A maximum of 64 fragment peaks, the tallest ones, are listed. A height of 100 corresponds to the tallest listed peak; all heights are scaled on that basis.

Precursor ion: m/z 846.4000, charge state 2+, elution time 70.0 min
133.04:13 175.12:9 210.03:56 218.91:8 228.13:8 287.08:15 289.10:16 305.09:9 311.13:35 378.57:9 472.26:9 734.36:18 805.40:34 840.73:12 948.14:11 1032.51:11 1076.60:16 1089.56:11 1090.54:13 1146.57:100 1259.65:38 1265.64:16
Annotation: 175.12 = y1 +R | 734.36 = y7 | 805.40 = y8 +A | 1146.57 = y12 | 1259.65 = y13 +I | 305.09 = b3 +GSC[Carbamidomethyl] | 287.08 = b3-H2O | 228.13 = NI internal | 289.10 = C[Carbamidomethyl]Q internal | 133.04 = Imm-C(cam)
Candidate sequences:
#1 GSC[Carbamidomethyl]QIGGNIATC[Carbamidomethyl]AGGIR, probability 99%
Precursor error: -1.5 ppm
From protein: D-2-hydroxyglutarate dehydrogenase, mitochondrial (dhgd-1, G5EE46)
Location: 163-179
Protein's organism: Caenorhabditis elegans
Order taken from the database: G1-C3, G6-I9, T11-I16

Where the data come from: This sample is of Caenorhabditis elegans origin. Digestion: trypsin. Spectra from Q Exactive.